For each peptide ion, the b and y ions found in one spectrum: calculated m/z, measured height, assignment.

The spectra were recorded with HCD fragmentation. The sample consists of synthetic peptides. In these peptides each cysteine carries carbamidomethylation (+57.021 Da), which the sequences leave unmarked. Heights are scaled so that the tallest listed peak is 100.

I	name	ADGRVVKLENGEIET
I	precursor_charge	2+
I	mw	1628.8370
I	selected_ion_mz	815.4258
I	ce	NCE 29
[120.066, 3] <y1>
[187.071, 8] <b2>
[244.093, 4] <b3>
[249.108, 9] <y2>
[362.192, 7] <y3>
[363.716, 2] <b7 2+>
[400.194, 11] <b4>
[420.259, 2] <b8 2+>
[484.780, 8] <b9 2+>
[499.262, 13] <b5>
[541.801, 23] <b10 2+>
[598.331, 100] <b6>
[634.833, 89] <b12 2+>
[662.299, 3] <y6>
[691.375, 74] <b13 2+>
[722.394, 80] <y13 2+>
[726.426, 40] <b7>
[755.897, 66] <b14 2+>
[791.342, 6] <y7>
[839.510, 27] <b8>
[904.426, 3] <y8>
[968.552, 37] <b9>
[1032.521, 10] <y9>
[1082.595, 20] <b10>
[1131.589, 5] <y10>
[1139.617, 9] <b11>
[1268.659, 32] <b12>
[1381.743, 9] <b13>
END

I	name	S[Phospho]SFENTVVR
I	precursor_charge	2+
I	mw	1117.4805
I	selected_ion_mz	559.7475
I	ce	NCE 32
[175.119, 12] <y1>
[274.187, 9] <y2>
[373.256, 7] <y3>
[402.106, 3] <b3>
[432.732, 3] <y7 2+>
[474.303, 10] <y4>
[588.346, 35] <y5>
[717.389, 100] <y6>
[864.457, 10] <y7>
[951.489, 6] <y8>
END

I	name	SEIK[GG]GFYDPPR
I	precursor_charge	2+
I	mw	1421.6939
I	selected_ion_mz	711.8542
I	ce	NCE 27
[175.119, 4] <y1>
[217.082, 15] <b2>
[272.172, 3] <y2>
[330.166, 5] <b3>
[369.224, 100] <y3>
[484.251, 5] <y4>
[547.275, 16] <y8 2+>
[572.304, 16] <b4>
[603.817, 22] <y9 2+>
[629.325, 3] <b5>
[647.315, 8] <y5>
[776.394, 6] <b6>
[794.383, 7] <y6>
[851.405, 64] <y7>
[939.457, 6] <b7>
[1054.484, 26] <b8>
[1093.542, 19] <y8>
[1206.627, 5] <y9>
END

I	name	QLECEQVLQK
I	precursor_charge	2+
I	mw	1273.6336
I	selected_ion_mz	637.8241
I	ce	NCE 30
[147.113, 63] <y1>
[242.150, 45] <b2>
[275.171, 55] <y2>
[371.193, 22] <b3>
[388.255, 85] <y3>
[452.731, 24] <y7 2+>
[487.324, 43] <y4>
[573.795, 3] <y9 2+>
[615.382, 38] <y5>
[660.266, 10] <b5>
[744.425, 53] <y6>
[788.324, 5] <b6>
[887.393, 17] <b7>
[904.456, 86] <y7>
[1000.477, 3] <b8>
[1033.498, 100] <y8>
[1128.535, 2] <b9>
[1146.582, 13] <y9>
END

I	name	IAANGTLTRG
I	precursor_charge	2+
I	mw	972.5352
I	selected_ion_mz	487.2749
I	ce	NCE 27
[185.128, 72] <b2>
[232.140, 2] <y2>
[256.166, 12] <b3>
[333.188, 7] <y3>
[359.696, 2] <y7 2+>
[370.208, 4] <b4>
[395.214, 5] <y8 2+>
[430.733, 4] <y9 2+>
[446.272, 13] <y4>
[547.320, 12] <y5>
[604.341, 28] <y6>
[718.384, 32] <y7>
[789.421, 100] <y8>
[860.458, 39] <y9>
END

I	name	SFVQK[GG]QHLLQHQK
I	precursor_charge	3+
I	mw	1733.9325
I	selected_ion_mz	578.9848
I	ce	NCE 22
[147.113, 5] <y1>
[235.108, 30] <b2>
[334.176, 6] <b3>
[452.262, 2] <y7 2+>
[462.235, 15] <b4>
[485.249, 2] <b7 2+>
[516.291, 5] <y8 2+>
[540.289, 2] <y4>
[541.791, 2] <b8 2+>
[637.360, 17] <y9 2+>
[653.373, 2] <y5>
[701.389, 47] <y10 2+>
[704.373, 2] <b5>
[730.891, 4] <b11 2+>
[750.923, 100] <y11 2+>
[794.921, 4] <b12 2+>
END